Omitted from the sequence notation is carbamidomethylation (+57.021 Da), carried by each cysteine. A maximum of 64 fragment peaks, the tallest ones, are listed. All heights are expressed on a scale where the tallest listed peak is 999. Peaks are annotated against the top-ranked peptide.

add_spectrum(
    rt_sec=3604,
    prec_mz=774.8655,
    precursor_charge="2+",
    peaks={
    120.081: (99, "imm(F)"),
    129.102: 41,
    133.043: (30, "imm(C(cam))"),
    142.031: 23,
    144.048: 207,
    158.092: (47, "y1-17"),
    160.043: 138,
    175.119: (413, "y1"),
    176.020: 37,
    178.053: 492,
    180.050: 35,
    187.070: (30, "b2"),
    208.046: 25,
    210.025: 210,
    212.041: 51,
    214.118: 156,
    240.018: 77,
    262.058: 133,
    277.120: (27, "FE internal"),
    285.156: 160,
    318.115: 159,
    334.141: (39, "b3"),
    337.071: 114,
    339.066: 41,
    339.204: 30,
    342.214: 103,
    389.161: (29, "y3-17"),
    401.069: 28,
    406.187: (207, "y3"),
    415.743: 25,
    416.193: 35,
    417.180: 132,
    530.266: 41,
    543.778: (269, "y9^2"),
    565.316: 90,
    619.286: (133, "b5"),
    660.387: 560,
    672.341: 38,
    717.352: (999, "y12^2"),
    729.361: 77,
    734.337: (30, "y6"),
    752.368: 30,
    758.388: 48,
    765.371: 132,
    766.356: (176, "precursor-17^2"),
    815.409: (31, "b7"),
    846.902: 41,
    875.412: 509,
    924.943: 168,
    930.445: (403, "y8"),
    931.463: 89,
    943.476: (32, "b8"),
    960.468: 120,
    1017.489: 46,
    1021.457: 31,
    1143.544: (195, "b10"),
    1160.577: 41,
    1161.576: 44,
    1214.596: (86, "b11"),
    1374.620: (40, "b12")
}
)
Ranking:
* DAFERPVQAEACR [99%]
Molecular formula: C64H101N21O22S | Intensity explained: 42% | Bonds covered: 10 of 12 | From protein: Methyltransferase domain-containing protein (PA2034, Q9I281) | Location: 154-166 | Taxon: Pseudomonas aeruginosa | Order taken from the database: P6-V7, A9-E10

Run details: Organism: Pseudomonas aeruginosa PAO1. Experimental condition: strain: PAO1; material: cell lysate; medium: iron-starvation medium. Proteins were digested with trypsin. The instrument in this experiment was Q Exactive.